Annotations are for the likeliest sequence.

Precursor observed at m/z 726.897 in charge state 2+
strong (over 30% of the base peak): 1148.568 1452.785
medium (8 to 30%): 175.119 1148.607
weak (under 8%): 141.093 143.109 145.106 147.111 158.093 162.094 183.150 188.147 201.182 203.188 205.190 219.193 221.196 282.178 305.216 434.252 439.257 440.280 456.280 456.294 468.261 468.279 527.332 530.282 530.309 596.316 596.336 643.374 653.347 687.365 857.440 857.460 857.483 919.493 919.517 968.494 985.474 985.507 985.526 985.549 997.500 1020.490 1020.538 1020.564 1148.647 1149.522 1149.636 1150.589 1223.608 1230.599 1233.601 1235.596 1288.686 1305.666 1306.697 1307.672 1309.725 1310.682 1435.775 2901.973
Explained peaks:
175.119,y1
468.279,b1
857.460,y8
985.526,y9
997.500,b6
440.280,a1
687.365,y6
596.336,b2
968.494,y9-NH3
456.294,y4
158.093,y1-NH3
653.347,b3
527.332,y5
Best hit: (+304.21)-YQGIC(+57.02)APIAR [probable]
PTMs: an iTRAQ 8-plex tag on the N-terminus and carbamidomethylation on C5 | Chemical formula: C57[13C]7H105N18[15N]O17S | Theoretical neutral mass: 1451.7862 Da | Share of listed intensity explained: 14% | Backbone bonds with an ion: 7 of 9 | Protein's organism: Felis catus | Neutral mass: 1451.779 Da

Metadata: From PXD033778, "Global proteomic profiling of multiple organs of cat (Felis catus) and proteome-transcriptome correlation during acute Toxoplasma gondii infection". Sample origin: Felis catus. Recorded for this sample: time: 7 days post-infection. The sample was digested using trypsin. Instrument = TripleTOF 5600.